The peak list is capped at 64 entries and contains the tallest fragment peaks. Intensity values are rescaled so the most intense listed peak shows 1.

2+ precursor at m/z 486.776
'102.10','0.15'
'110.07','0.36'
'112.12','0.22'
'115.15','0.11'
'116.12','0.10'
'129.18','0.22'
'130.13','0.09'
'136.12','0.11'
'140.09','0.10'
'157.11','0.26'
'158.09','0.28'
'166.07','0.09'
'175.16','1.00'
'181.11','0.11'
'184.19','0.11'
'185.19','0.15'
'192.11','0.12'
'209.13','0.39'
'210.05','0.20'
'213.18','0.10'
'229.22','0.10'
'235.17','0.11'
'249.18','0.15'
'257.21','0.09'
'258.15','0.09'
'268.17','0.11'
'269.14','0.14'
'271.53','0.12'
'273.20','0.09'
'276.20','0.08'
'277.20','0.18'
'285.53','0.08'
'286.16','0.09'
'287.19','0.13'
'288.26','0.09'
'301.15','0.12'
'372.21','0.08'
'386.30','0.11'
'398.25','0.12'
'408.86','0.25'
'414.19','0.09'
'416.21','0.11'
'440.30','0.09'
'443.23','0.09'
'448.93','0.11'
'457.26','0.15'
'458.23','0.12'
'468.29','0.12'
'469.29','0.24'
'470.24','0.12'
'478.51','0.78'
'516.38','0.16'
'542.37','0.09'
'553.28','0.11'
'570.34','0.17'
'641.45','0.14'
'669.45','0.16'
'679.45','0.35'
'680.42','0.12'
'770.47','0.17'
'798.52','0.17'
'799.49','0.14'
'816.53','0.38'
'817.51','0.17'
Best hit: RHYLVER - 99%
Share of listed intensity explained: 40%; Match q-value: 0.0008; From protein: Trichohyalin-plectin-homology domain-containing protein (Tb11.01.2800, Q383H7); Measured neutral mass: 971.537 Da
Annotation:
110.07  imm(H)
129.18  a1
136.12  imm(Y)
175.16  y1
276.20  b2-H2O
277.20  b2-NH3
287.19  y2-NH3
386.30  y3-NH3
408.86  y6²⁺
440.30  b3-NH3
457.26  b3
516.38  y4
570.34  b4
669.45  b5
679.45  y5
680.42  y5 13C
798.52  b6
816.53  y6
817.51  y6 13C

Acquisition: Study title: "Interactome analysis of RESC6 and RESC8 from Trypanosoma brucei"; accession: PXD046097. The origin of the sample is Trypanosoma brucei. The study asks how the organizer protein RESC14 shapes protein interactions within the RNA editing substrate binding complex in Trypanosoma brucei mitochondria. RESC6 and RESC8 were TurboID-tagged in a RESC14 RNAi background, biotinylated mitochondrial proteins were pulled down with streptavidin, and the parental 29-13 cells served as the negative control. Sample details: strain: procyclic form 29-13; material: mitochondrial extract; extract: streptavidin pulldown of biotinylated proteins; genotype: RESC8-TurboID, RESC14 RNAi. The digest was prepared with trypsin. Instrument and fragmentation method: Orbitrap Fusion Lumos, HCD. Fragment masses are of low resolution, good to about 0.5 m/z.